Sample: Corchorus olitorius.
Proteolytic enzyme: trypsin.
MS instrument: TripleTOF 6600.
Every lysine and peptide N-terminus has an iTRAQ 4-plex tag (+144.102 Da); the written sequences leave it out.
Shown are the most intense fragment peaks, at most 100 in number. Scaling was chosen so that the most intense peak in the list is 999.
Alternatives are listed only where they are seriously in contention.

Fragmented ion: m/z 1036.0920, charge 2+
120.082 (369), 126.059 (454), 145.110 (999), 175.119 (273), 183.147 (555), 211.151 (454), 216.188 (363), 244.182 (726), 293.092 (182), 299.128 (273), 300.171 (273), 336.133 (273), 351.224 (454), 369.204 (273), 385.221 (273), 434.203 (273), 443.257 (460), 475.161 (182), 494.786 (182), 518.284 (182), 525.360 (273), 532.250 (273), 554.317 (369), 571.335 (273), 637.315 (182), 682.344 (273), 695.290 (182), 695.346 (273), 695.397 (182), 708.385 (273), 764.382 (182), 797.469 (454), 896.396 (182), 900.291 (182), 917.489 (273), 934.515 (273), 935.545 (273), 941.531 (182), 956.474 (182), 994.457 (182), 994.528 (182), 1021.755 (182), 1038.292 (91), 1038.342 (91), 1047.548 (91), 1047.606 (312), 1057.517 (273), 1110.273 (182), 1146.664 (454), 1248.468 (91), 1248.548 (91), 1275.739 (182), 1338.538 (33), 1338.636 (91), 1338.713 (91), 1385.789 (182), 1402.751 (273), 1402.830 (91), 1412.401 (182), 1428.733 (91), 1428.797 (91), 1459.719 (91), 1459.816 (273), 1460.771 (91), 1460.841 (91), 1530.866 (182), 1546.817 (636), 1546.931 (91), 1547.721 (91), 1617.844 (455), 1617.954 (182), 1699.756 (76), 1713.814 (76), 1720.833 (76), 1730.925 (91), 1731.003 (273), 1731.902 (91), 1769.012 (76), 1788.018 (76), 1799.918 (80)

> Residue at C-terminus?
Arginine, i.e. R.

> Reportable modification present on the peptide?
No reportable modification.

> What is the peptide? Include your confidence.
1) VPIASGQQVLNIGNYVVR [confident]

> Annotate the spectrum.
  145.110 tag ion
  175.119 y1+
  216.188 a1+
  244.182 b1+
  434.203 int(GNYV)
  525.360 b4+
  797.469 b7+
  917.489 y8-NH3+
  934.515 y8+
  1047.606 y9+
  1146.664 y10+
  1385.789 y12-NH3+
  1402.751 y12+
  1459.816 y13+
  1460.841 y13+ isotope
  1546.817 y14+
  1617.844 y15+
  1730.925 y16+
  1731.902 y16+ isotope

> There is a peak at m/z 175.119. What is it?
The peak at m/z 175.119 comes from y1+, that is, the last residue (R), charge 1+.